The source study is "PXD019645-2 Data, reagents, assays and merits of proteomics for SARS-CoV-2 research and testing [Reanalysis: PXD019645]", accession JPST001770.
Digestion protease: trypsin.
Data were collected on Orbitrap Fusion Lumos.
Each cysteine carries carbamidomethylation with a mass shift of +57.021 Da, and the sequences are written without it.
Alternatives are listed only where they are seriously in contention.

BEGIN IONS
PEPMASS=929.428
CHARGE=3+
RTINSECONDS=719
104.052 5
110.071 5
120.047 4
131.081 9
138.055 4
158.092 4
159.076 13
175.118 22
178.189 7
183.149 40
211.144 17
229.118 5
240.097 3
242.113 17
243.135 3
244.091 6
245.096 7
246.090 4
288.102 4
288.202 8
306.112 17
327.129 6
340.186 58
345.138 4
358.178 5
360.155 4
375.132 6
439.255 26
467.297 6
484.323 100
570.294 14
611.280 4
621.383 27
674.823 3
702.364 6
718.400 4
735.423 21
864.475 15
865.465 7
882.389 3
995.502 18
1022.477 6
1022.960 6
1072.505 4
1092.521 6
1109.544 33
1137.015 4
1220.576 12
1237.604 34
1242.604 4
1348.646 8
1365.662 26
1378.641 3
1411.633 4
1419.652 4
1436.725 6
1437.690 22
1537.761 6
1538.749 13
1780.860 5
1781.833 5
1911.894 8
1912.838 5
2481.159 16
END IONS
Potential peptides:
#1 SAM(ox)PIEVMMNETAQQNMENHPVIR	98%
Modifications: oxidation on M3; Chemical formula: C114H188N34O39S4; Matched intensity: 85%; Observed mass: 2785.262 Da; Order taken from the database: S1-A2, P4-M8, N10-E11, P21-V22
Peak annotations:
175.12 → y1
288.20 → y2
484.32 → y4
621.38 → y5
735.42 → y6
864.48 → y7
995.50 → y8
1109.54 → y9
1237.60 → y10
1365.66 → y11
1436.73 → y12
1537.76 → y13
1780.86 → y15
1911.89 → y16
2481.16 → y21
159.08 → b2
306.11 → b3
158.09 → y1-NH3
467.30 → y4-NH3
718.40 → y6-NH3
1092.52 → y9-NH3
1220.58 → y10-NH3
1348.65 → y11-NH3
674.82 → y11-NH3²⁺
1419.65 → y12-NH3
242.11 → b3-CH4SO
288.10 → b3-H2O
131.08 → a2
183.15 → internal PI-CO
211.14 → internal PI
229.12 → internal EV
243.14 → internal IE
244.09 → internal NE
245.10 → internal M(ox)P
246.09 → internal MN
327.13 → internal NET-H2O
340.19 → internal PIE
345.14 → internal NET
358.18 → internal M(ox)PI
360.16 → internal EVM
375.13 → internal MNE
439.26 → internal PIEV
570.29 → internal PIEVM
104.05 → imm M
110.07 → imm H